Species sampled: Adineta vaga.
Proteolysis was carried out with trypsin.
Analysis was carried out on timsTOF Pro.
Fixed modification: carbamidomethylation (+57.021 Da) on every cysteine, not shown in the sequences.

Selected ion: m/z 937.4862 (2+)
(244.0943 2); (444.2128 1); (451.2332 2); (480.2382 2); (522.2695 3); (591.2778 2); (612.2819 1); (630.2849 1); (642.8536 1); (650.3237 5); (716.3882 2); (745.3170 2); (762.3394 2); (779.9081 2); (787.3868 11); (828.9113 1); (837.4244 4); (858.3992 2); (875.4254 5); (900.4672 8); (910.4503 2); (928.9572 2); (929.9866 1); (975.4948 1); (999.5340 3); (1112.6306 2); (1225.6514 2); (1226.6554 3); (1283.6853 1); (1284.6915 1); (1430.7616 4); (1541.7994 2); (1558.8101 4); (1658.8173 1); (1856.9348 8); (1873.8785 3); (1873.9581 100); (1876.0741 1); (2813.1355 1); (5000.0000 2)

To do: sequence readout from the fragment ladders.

For the precursor at m/z 937.4862 in charge state 2+, the neutral mass is 1872.958 Da.

y ladder (C-terminus first), start = water + proton (19.018):
y ion 451.2332: +432.2154 = residues not identified by this step
y ion 522.2695: +71.0363 = A
y ion 650.3237: +128.0542 = Q
y ion 787.3868: +137.0631 = H
y ion 900.4672: +113.0804 = L/I
y ion 999.5340: +99.0668 = V
y ion 1112.6306: +113.0966 = L/I
y ion 1226.6554: +114.0248 = N
y ion 1283.6853: +57.0299 = G
y ion 1430.7616: +147.0763 = F
y ion 1558.8101: +128.0485 = Q
Whole peptide (MH+) minus the last y ion: 315.16 = residues not identified by this step

Reading from the N-terminal end, the b series starts at a proton (1.007):
b ion 444.2128: +443.2055 = residues not identified by this step
b ion 591.2778: +147.0650 = F
b ion 762.3394: +171.0616 = maybe G + N; order not shown
b ion 875.4254: +113.0860 = L/I

Putting the steps together: [315.16 Da]QFGNLVLHQA[432.2154 Da]. This is not a full sequence. Read L as L or I.

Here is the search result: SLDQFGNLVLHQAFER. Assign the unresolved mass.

SLD weighs 315.143, for the gap of 315.16.
FER weighs 432.212, for the gap of 432.2154.
The peptide's calculated mass is 1872.948 Da.

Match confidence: 99%
Peak assignments: b4 at 444.2128 | y3 at 451.2332 | y4 at 522.2695 | b5 at 591.2778 | b6-H2O at 630.2849 | y5 at 650.3237 | b7-NH3 at 745.3170 | b7 at 762.3394 | y13(2+) at 779.9081 | y6 at 787.3868 | y14-NH3(2+) at 828.9113 | y14(2+) at 837.4244 | b8-NH3 at 858.3992 | b8 at 875.4254 | y7 at 900.4672 | parent-NH3(2+) at 928.9572 | y8 at 999.5340 | y9 at 1112.6306 | y10 at 1226.6554 | y11 at 1283.6853 | y11 M+1 at 1284.6915 | y12 at 1430.7616 | y13-NH3 at 1541.7994 | y13 at 1558.8101 | parent at 1873.9581